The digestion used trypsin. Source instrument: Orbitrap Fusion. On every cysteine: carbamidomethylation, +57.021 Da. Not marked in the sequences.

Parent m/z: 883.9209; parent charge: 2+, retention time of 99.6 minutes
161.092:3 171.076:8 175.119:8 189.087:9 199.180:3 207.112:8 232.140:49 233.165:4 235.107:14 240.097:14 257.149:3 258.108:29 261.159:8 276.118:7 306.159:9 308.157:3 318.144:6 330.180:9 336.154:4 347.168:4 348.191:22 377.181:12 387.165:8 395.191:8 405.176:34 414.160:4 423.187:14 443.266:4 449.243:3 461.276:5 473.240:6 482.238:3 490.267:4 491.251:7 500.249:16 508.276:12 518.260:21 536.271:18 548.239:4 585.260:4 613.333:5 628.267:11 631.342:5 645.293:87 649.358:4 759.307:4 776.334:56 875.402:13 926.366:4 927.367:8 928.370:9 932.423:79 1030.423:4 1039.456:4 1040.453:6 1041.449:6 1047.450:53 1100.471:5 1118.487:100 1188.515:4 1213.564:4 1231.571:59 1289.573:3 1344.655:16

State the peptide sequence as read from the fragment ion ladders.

Since the precursor at m/z 883.9209 has charge 2+, its neutral mass is 1765.827 Da.

y-ion series, C-terminus onward, starting at 19.018 (water plus a proton):
y1 175.119: +156.101 = R
y2 232.140: +57.021 = G
y3 347.168: +115.028 = D
y5 548.239: +201.071 = a mass that would fit N + S
y6 645.293: +97.054 = P
y7 776.334: +131.041 = M
y8 875.402: +99.068 = V
y9 932.423: +57.021 = G
y10 1047.450: +115.027 = D
y11 1118.487: +71.037 = A
y12 1231.571: +113.084 = L/I
y13 1344.655: +113.084 = L/I
Remaining mass between the last y ion and MH+: 422.18 = an open gap

Starting from a proton (1.007), the b series reads from the N-terminus:
b2 189.087: +188.080 = a mass that would fit G + M, or S + T
b3 276.118: +87.031 = S
b4 423.187: +147.069 = F
b5 536.271: +113.084 = L/I
b6 649.358: +113.087 = L/I

Putting the steps together: [gap 188.080]SFLLADGVMP[gap 201.071]DGR. This is not a full sequence. Any L could be I.

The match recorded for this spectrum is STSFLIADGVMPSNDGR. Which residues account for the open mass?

ST accounts for the 188.080 gap (calc. 188.080).
SN accounts for the 201.071 gap (calc. 201.075).
Peptide mass: 1765.830 Da (calculated).

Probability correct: 0.99
Fragment ions:
175.119	y1 +R
232.140	y2 +G
347.168	y3 +D
548.239	y5 +SN
645.293	y6 +P
776.334	y7 +M
875.402	y8 +V
932.423	y9 +G
1047.450	y10 +D
1118.487	y11 +A
1231.571	y12 +I
1344.655	y13 +L
189.087	b2 +ST
276.118	b3 +S
423.187	b4 +F
536.271	b5 +L
649.358	b6 +I
628.267	y6-NH3
759.307	y7-NH3
1030.423	y10-NH3
1100.471	y11-H2O
1213.564	y12-H2O
171.076	b2-H2O
258.108	b3-H2O
405.176	b4-H2O
518.260	b5-H2O
631.342	b6-H2O
161.092	a2
395.191	a4
508.276	a5
207.112	int(SF-CO)
233.165	int(FL-CO)
235.107	int(SF)
261.159	int(FL)
318.144	int(TSF-H2O)
330.180	int(SFL-H2O)
336.154	int(TSF)
348.191	int(SFL)
414.160	int(PSND)
461.276	int(SFLI)